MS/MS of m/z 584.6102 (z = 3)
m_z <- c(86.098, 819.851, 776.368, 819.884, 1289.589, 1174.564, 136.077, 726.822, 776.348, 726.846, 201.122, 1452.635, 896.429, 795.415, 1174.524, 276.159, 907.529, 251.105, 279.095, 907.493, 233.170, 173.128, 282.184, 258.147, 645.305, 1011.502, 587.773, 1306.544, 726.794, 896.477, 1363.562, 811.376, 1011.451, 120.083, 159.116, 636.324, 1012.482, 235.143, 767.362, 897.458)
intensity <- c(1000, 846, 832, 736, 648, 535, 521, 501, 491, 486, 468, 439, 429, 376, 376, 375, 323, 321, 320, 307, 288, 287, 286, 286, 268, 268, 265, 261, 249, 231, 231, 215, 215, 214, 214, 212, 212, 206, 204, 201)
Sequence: ISVYDYDTFTRDEK (probable)
Mods: none
Formula: C78H114N18O28
Error: +2.2 ppm
Backbone bonds with an ion: 6 of 13
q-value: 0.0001
Protein: Myoferlin (MYOF, Q9NZM1)
Precursor neutral mass: 1750.809 Da
Peak labels:
* 86.098 = imm. L/I
* 120.083 = imm. F
* 136.077 = imm. Y
* 173.128 = a2
* 201.122 = b2
* 258.147 = y2-H2O
* 276.159 = y2
* 282.184 = b3-H2O
* 587.773 = y9 2+
* 726.822 = y11 2+
* 767.362 = y12-H2O 2+
* 776.348 = y12 2+
* 795.415 = y6
* 1174.524 = y9
* 1289.589 = y10
* 1452.635 = y11

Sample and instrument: This sample is of Homo sapiens origin. The digesting enzyme was trypsin. The mass spectrometer was TripleTOF 5600.